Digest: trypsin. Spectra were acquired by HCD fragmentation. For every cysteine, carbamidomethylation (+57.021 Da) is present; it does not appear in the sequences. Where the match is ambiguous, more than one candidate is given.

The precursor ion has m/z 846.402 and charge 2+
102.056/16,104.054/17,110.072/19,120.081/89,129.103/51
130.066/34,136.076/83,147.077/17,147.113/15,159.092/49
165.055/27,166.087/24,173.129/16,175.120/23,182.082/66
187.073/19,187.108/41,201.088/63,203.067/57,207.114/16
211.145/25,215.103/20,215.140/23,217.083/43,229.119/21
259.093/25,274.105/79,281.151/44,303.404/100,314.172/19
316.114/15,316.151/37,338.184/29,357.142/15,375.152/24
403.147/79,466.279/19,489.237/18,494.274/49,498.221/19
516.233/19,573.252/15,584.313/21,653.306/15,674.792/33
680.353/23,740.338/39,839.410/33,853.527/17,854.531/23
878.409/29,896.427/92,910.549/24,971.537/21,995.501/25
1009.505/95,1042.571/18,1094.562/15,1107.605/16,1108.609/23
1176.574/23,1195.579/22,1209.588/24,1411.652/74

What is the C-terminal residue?
Tyrosine, symbol Y.

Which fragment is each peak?
1009.505 b10, 136.076 Y immonium, 403.147 b4, 274.105 b3, 1411.652 b13, 182.082 y1, 203.067 b2, 159.092 W immonium, 281.151 y2, 316.151 int(TDV), 338.184 int(SHL), 878.409 b9-H2O, 375.152 a4, 1176.574 y10, 1195.579 b11, 314.172 int(AEL), 516.233 b5, 498.221 b5-H2O, 110.072 H immonium, 102.056 E immonium, 573.252 b6, 316.114 int(DAE)

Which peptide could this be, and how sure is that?
SDAELGVSHLWTDVY
Reliability: near certain

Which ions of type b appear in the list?
b2, b3, b4, b5, b6, b10, b11 and b13.

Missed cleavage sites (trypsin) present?
No site was missed.

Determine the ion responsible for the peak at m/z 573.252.
Identity of m/z 573.252: b6 - the first 6 residues (SDAELG), charge 1+.

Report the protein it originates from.
Pyruvate dehydrogenase E1 component subunit alpha (Pdha1, Q7KVX1), residues 402 to 416.